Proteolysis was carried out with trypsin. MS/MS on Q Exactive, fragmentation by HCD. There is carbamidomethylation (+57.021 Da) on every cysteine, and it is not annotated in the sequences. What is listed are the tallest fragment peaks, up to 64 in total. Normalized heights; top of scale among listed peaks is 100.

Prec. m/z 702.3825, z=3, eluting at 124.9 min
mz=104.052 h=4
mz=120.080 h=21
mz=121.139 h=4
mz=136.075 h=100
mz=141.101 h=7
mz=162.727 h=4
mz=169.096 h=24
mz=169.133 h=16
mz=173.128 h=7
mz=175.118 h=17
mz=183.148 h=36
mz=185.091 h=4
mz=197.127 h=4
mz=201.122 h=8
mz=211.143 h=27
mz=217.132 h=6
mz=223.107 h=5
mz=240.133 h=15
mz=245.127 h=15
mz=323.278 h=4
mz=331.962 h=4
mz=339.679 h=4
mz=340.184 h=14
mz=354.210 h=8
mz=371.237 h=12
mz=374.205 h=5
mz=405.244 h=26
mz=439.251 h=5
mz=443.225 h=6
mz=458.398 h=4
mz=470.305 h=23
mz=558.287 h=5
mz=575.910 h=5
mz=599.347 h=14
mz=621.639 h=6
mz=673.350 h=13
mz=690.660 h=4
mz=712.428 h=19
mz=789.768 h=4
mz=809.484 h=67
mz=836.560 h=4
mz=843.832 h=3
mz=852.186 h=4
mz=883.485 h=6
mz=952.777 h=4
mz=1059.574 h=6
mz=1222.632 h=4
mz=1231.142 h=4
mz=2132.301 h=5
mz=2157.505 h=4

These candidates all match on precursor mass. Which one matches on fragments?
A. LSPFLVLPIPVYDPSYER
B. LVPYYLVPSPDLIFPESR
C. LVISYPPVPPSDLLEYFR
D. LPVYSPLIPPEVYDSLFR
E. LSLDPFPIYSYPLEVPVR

E

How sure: almost certain, 99%
Identified fragments:
- y1 +R, 175.118
- y3 +PV, 371.237
- y4 +V, 470.305
- y5 +E, 599.347
- y6 +L, 712.428
- y7 +P, 809.484
- y7^2, 405.244
- y9 +SY, 1059.574
- y10 +Y, 1222.632
- b2 +LS, 201.122
- b6, 673.350
- b8 +PI, 883.485
- y3-NH3, 354.210
- a2, 173.128
- int(VP-CO), 169.133
- int(PI-CO), 183.148
- int(VP), 197.127
- int(PI), 211.143
- int(PF-CO), 217.132
- int(PF), 245.127
- int(PLE), 340.184
- int(PIY), 374.205
- int(PLEV), 439.251
- imm(F), 120.080
- imm(Y), 136.075